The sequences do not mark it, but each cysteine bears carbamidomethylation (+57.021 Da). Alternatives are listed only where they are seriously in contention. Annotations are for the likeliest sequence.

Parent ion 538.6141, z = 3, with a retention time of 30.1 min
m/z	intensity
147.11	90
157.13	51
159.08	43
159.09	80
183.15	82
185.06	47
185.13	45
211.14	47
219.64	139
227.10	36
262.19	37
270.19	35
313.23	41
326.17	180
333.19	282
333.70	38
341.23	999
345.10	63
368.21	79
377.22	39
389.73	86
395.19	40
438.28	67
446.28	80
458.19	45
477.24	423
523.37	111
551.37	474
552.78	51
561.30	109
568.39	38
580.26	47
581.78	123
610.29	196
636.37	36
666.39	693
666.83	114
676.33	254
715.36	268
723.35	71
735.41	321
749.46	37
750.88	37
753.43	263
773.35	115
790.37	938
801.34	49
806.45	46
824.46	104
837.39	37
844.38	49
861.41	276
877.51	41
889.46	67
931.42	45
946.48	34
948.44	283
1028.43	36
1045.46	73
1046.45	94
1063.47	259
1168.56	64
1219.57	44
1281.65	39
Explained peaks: 147.11 y1 | 157.13 internal IA-CO | 159.08 internal SA | 159.09 W immonium | 183.15 internal PL-CO | 185.13 internal IA | 211.14 internal PL | 219.64 b4²⁺ | 270.19 b2 | 313.23 a3 | 326.17 internal PLD | 333.19 y2 | 333.70 b6²⁺ | 341.23 b3 | 345.10 internal NDD | 368.21 b7-H2O²⁺ | 377.22 b7²⁺ | 438.28 b4 | 446.28 y3 | 458.19 internal NDDI | 523.37 a5 | 551.37 b5 | 561.30 y4 | 666.39 b6 | 676.33 y5 | 735.41 b7-H2O | 753.43 b7 | 773.35 y6-NH3 | 790.37 y6 | 806.45 b8-H2O | 824.46 b8 | 844.38 y7-NH3 | 861.41 y7 | 931.42 y8-NH3 | 948.44 y8 | 1045.46 y9-H2O | 1046.45 y9-NH3 | 1063.47 y9 | 1168.56 b11 | 1281.65 b12
Plausible peptides: {"RIAPLDSANDDIWK": "99%"}
Chemical formula: C71H112N20O23; Share of listed intensity explained: 78%; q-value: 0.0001; Source protein: T4-like virus tail tube protein gp19 (FEAC_09130, A0A0D8FVS7); Protein positions: 72-85; Neutral mass: 1612.820 Da

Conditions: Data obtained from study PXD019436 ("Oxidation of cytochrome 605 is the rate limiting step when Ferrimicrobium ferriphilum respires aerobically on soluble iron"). Taxon: Ferrimicrobium acidiphilum DSM 19497. Sample details: run type: fraction series; strain: DSM 19497; material: cells; fraction: basic reverse phase fraction 09. For digestion, trypsin was used. How were the spectra acquired? On Orbitrap Fusion, using HCD.